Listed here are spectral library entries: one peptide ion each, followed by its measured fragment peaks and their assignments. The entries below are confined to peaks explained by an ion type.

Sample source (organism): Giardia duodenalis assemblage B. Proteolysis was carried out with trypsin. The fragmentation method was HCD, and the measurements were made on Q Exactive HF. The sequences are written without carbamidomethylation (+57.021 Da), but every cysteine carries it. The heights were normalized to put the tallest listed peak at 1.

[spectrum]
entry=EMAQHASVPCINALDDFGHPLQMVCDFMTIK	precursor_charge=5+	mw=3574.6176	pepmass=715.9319
|| ProductMz || relative abundance || assignment ||
|| 258.091 || 0.39 || int PC ||
|| 276.065 || 0.09 || int CD ||
|| 339.203 || 0.10 || int PLQ ||
|| 361.243 || 0.23 || y3 ||
|| 423.132 || 0.12 || int CDF ||
|| 485.218 || 0.42 || int PCIN ||
|| 492.287 || 0.16 || y4 ||
|| 556.249 || 0.33 || int PCINA ||
|| 579.234 || 0.12 || b5-H2O ||
|| 639.350 || 0.31 || y5 ||
|| 650.263 || 0.11 || b6-H2O ||
|| 668.281 || 0.12 || b6 ||
|| 696.310 || 0.17 || b13-H2O^2 ||
|| 737.303 || 0.26 || b7-H2O ||
|| 754.374 || 0.30 || y6 ||
|| 755.318 || 0.12 || b7 ||
|| 826.386 || 0.10 || a8 ||
|| 836.368 || 0.90 || b8-H2O ||
|| 854.377 || 0.60 || b8 ||
|| 912.430 || 0.16 || y15^2 ||
|| 914.412 || 1.00 || y7 ||
|| 969.952 || 0.12 || y16^2 ||
|| 1013.480 || 0.17 || y8 ||
|| 1027.458 || 0.37 || y17^2 ||
|| 1111.457 || 0.21 || b10 ||
|| 1176.523 || 0.15 || y20^2 ||
|| 1208.039 || 0.13 || b22-NH3^2 ||
|| 1482.700 || 0.29 || y12 ||
Conf.: secure

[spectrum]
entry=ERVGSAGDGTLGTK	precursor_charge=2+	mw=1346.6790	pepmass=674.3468
|| ProductMz || relative abundance || assignment ||
|| 102.055 || 0.12 || a1 ||
|| 129.102 || 0.87 || y1-H2O ||
|| 130.086 || 0.27 || y1-NH3 ||
|| 147.113 || 0.55 || y1 ||
|| 230.149 || 0.07 || y2-H2O ||
|| 248.160 || 0.29 || y2 ||
|| 269.123 || 0.16 || b2-NH3 ||
|| 286.150 || 0.12 || b2 ||
|| 305.182 || 0.49 || y3 ||
|| 368.190 || 0.06 || b3-NH3 ||
|| 418.266 || 0.16 || y4 ||
|| 456.711 || 0.06 || b10-H2O^2 ||
|| 465.712 || 0.06 || b10^2 ||
|| 550.765 || 0.05 || b12^2 ||
|| 576.335 || 0.34 || y6 ||
|| 601.306 || 0.06 || y13-NH3^2 ||
|| 609.826 || 0.33 || y13^2 ||
|| 665.341 || 1.00 || precursor-H2O^2 ||
|| 748.376 || 0.05 || y8 ||
|| 772.357 || 0.41 || b8 ||
|| 819.405 || 0.05 || y9 ||
|| 829.376 || 0.05 || b9 ||
|| 912.412 || 0.10 || b10-H2O ||
|| 930.429 || 0.22 || b10 ||
|| 1015.512 || 0.17 || a11 ||
|| 1043.508 || 0.22 || b11 ||
|| 1062.541 || 0.11 || y12 ||
|| 1100.526 || 0.23 || b12 ||
|| 1201.570 || 0.12 || b13 ||
Conf.: secure

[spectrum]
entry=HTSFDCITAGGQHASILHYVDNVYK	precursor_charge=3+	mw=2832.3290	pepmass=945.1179
|| ProductMz || relative abundance || assignment ||
|| 211.119 || 0.11 || a2 ||
|| 221.103 || 0.07 || b2-H2O ||
|| 239.114 || 1.00 || b2 ||
|| 292.166 || 0.05 || y2-H2O ||
|| 310.176 || 0.49 || y2 ||
|| 326.147 || 0.05 || b3 ||
|| 473.212 || 0.06 || b4 ||
|| 506.258 || 0.05 || y4-NH3 ||
|| 510.254 || 0.05 || y8-H2O^2 ||
|| 523.287 || 0.31 || y4 ||
|| 570.233 || 0.06 || b5-H2O ||
|| 588.243 || 0.17 || b5 ||
|| 629.268 || 0.05 || b12-H2O^2 ||
|| 638.314 || 0.14 || y5 ||
|| 706.802 || 0.10 || b13^2 ||
|| 737.384 || 0.13 || y6 ||
|| 742.332 || 0.06 || b14^2 ||
|| 748.273 || 0.06 || b6 ||
|| 776.834 || 0.08 || b15-H2O^2 ||
|| 785.833 || 0.05 || b15^2 ||
|| 833.373 || 0.11 || b16-H2O^2 ||
|| 842.391 || 0.06 || b16^2 ||
|| 861.354 || 0.12 || b7 ||
|| 898.925 || 0.06 || b17^2 ||
|| 900.441 || 0.23 || y7 ||
|| 936.473 || 0.06 || y17^2 ||
|| 939.111 || 0.05 || precursor-H2O^3 ||
|| 939.448 || 0.18 || precursor-NH3^3 ||
|| 962.397 || 0.05 || b8 ||
|| 986.994 || 0.09 || y18^2 ||
|| 1015.421 || 0.07 || b9-H2O ||
|| 1033.435 || 0.08 || b9 ||
|| 1037.500 || 0.34 || y8 ||
|| 1123.558 || 0.07 || y20^2 ||
|| 1147.486 || 0.07 || b11 ||
|| 1150.587 || 0.24 || y9 ||
|| 1156.027 || 0.05 || b21^2 ||
|| 1204.046 || 0.08 || b22-H2O^2 ||
|| 1213.038 || 0.06 || b22^2 ||
|| 1245.607 || 0.09 || y22-H2O^2 ||
|| 1257.534 || 0.08 || b12-H2O ||
|| 1275.549 || 0.19 || b12 ||
|| 1298.113 || 0.13 || y23^2 ||
|| 1348.656 || 0.06 || y24^2 ||
|| 1350.695 || 0.23 || y11 ||
|| 1421.741 || 0.20 || y12 ||
Conf.: secure

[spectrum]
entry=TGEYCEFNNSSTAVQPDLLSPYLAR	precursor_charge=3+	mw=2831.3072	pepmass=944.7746
|| ProductMz || relative abundance || assignment ||
|| 201.123 || 0.03 || int LS ||
|| 213.087 || 0.13 || int PD ||
|| 228.134 || 0.06 || int VQ ||
|| 246.157 || 0.03 || y2 ||
|| 288.119 || 0.08 || b3 ||
|| 290.081 || 0.01 || int CE ||
|| 298.177 || 0.01 || int LSP ||
|| 326.171 || 0.12 || int PDL ||
|| 359.241 || 0.02 || y3 ||
|| 374.207 || 0.02 || int PYL ||
|| 411.259 || 0.02 || int LLSP ||
|| 423.189 || 0.01 || a4 ||
|| 439.257 || 0.03 || int PDLL ||
|| 445.243 || 0.01 || int PYLA ||
|| 451.180 || 0.05 || b4 ||
|| 453.143 || 0.01 || int EYC ||
|| 522.298 || 0.02 || y4 ||
|| 526.286 || 0.02 || int PDLLS ||
|| 572.823 || 0.05 || y10^2 ||
|| 602.331 || 0.02 || y5-NH3 ||
|| 611.210 || 0.03 || b5 ||
|| 619.356 || 0.20 || y5 ||
|| 627.845 || 0.07 || y11-H2O^2 ||
|| 706.387 || 0.34 || y6 ||
|| 740.256 || 0.05 || b6 ||
|| 819.471 || 0.17 || y7 ||
|| 869.317 || 0.03 || b7-H2O ||
|| 887.318 || 0.05 || b7 ||
|| 932.556 || 0.19 || y8 ||
|| 1001.365 || 0.04 || b8 ||
|| 1047.582 || 0.08 || y9 ||
|| 1097.388 || 0.01 || b9-H2O ||
|| 1098.386 || 0.02 || b9-NH3 ||
|| 1115.408 || 0.04 || b9 ||
|| 1126.627 || 0.02 || y10-H2O ||
|| 1144.635 || 1.00 || y10 ||
|| 1185.401 || 0.03 || b10-NH3 ||
|| 1202.432 || 0.04 || b10 ||
|| 1254.681 || 0.02 || y11-H2O ||
|| 1255.674 || 0.09 || y11-NH3 ||
|| 1271.456 || 0.01 || b11-H2O ||
|| 1272.702 || 0.17 || y11 ||
|| 1371.760 || 0.04 || y12 ||
|| 1372.505 || 0.03 || b12-H2O ||
|| 1443.545 || 0.03 || b13-H2O ||
|| 1444.525 || 0.04 || b13-NH3 ||
|| 1543.600 || 0.02 || b14-NH3 ||
Conf.: secure

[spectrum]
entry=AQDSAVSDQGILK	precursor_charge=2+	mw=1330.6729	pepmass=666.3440
|| ProductMz || relative abundance || assignment ||
|| 101.071 || 0.13 || immonium Q ||
|| 129.102 || 0.34 || y1-H2O ||
|| 130.086 || 0.11 || y1-NH3 ||
|| 147.113 || 0.25 || y1 ||
|| 172.108 || 0.09 || a2 ||
|| 183.076 || 0.72 || b2-NH3 ||
|| 200.103 || 1.00 || b2 ||
|| 256.093 || 0.17 || int DSA-H2O ||
|| 260.197 || 0.24 || y2 ||
|| 274.102 || 0.14 || int DSA ||
|| 284.124 || 0.35 || int VSD-H2O ||
|| 298.103 || 0.24 || b3-NH3 ||
|| 302.136 || 0.22 || int VSD ||
|| 315.130 || 0.36 || b3 ||
|| 373.170 || 0.07 || int DSAV ||
|| 384.153 || 0.10 || b4-H2O ||
|| 388.145 || 0.10 || int SDQG ||
|| 402.163 || 0.11 || b4 ||
|| 430.303 || 0.18 || y4 ||
|| 541.336 || 0.13 || y5-NH3 ||
|| 558.362 || 0.26 || y5 ||
|| 621.819 || 0.08 || y12-H2O^2 ||
|| 673.385 || 0.13 || y6 ||
|| 760.422 || 0.83 || y7 ||
|| 859.488 || 0.61 || y8 ||
|| 930.519 || 0.29 || y9 ||
|| 1017.555 || 0.39 || y10 ||
|| 1115.555 || 0.10 || y11-NH3 ||
|| 1132.586 || 0.73 || y11 ||
Conf.: secure